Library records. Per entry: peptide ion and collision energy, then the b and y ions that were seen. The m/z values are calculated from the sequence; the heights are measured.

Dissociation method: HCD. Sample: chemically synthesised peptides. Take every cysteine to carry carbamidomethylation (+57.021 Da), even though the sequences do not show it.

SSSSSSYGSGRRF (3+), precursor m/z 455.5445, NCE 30
(595.781, 100%) <y11²⁺>
(552.265, 43%) <y10²⁺>
(508.749, 26%) <y9²⁺>
(639.297, 19%) <y12²⁺>
(175.071, 17%) <b2>
(465.233, 13%) <y8²⁺>
(166.086, 11%) <y1>
(421.717, 4%) <y7²⁺>
(340.185, 3%) <y6²⁺>

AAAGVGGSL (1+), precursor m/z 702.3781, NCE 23
(370.208, 100%) <b5>
(560.304, 53%) <y7>
(571.283, 43%) <b8>
(489.267, 42%) <y6>
(427.230, 32%) <b6>
(484.251, 28%) <b7>
(271.140, 22%) <b4>
(432.245, 19%) <y5>
(333.177, 8%) <y4>
(631.341, 3%) <y8>
(214.119, 2%) <b3>
(219.134, 1%) <y2>
(276.155, 1%) <y3>

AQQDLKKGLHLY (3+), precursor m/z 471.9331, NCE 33
(200.103, 100%) <b2>
(182.081, 84%) <y1>
(730.425, 75%) <y6>
(295.165, 74%) <y2>
(486.305, 58%) <y8²⁺>
(607.848, 58%) <y10²⁺>
(432.224, 45%) <y3>
(602.330, 45%) <y5>
(560.317, 38%) <b10²⁺>
(543.819, 33%) <y9²⁺>
(858.520, 29%) <y7>
(429.763, 20%) <y7²⁺>
(671.878, 14%) <y11²⁺>
(971.604, 13%) <y8>
(365.716, 9%) <y6²⁺>
(443.188, 9%) <b4>
(1086.631, 7%) <y9>
(328.162, 4%) <b3>
(545.308, 4%) <y4>
(616.859, 4%) <b11²⁺>

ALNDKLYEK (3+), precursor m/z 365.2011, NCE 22
(455.237, 100%) <y7²⁺>
(511.779, 42%) <y8²⁺>
(185.128, 10%) <b2>
(398.216, 6%) <y6²⁺>
(439.219, 6%) <y3>
(147.113, 5%) <y1>
(552.303, 5%) <y4>
(680.398, 4%) <y5>
(795.425, 4%) <y6>
(276.155, 2%) <y2>
(340.703, 2%) <y5²⁺>

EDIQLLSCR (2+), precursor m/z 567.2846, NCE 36
(648.350, 100%) <y5>
(535.266, 89%) <y4>
(776.408, 71%) <y6>
(422.182, 67%) <y3>
(245.077, 44%) <b2>
(175.119, 15%) <y1>
(889.492, 15%) <y7>
(335.150, 10%) <y2>
(358.161, 8%) <b3>
(486.219, 6%) <b4>
(1004.519, 4%) <y8>
(599.304, 1%) <b5>

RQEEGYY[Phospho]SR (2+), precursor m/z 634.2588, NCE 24
(543.252, 100%) <b4>
(725.265, 100%) <y5>
(414.210, 59%) <b3>
(285.167, 44%) <b2>
(854.308, 32%) <y6>
(175.119, 30%) <y1>
(763.337, 27%) <b6>
(983.351, 21%) <y7>
(1006.367, 20%) <b7>
(1111.409, 20%) <y8>
(505.181, 17%) <y3>
(1093.399, 17%) <b8>
(262.151, 7%) <y2>

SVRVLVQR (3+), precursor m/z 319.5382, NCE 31
(402.246, 100%) <y3>
(303.178, 82%) <y2>
(343.209, 79%) <b3>
(385.753, 79%) <y6²⁺>
(442.277, 53%) <b4>
(175.119, 46%) <y1>
(555.361, 42%) <b5>
(435.288, 37%) <y7²⁺>
(515.330, 18%) <y4>
(172.108, 12%) <b3²⁺>
(614.398, 11%) <y5>
(187.108, 7%) <b2>

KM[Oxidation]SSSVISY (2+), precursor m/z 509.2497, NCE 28
(269.113, 100%) <y2>
(749.386, 63%) <b7>
(636.302, 58%) <b6>
(182.081, 57%) <y1>
(836.418, 19%) <b8>
(418.713, 10%) <b8²⁺>
(537.234, 5%) <b5>
(382.197, 4%) <y3>
(375.197, 3%) <b7²⁺>
(276.138, 2%) <b2>
(363.170, 1%) <b3>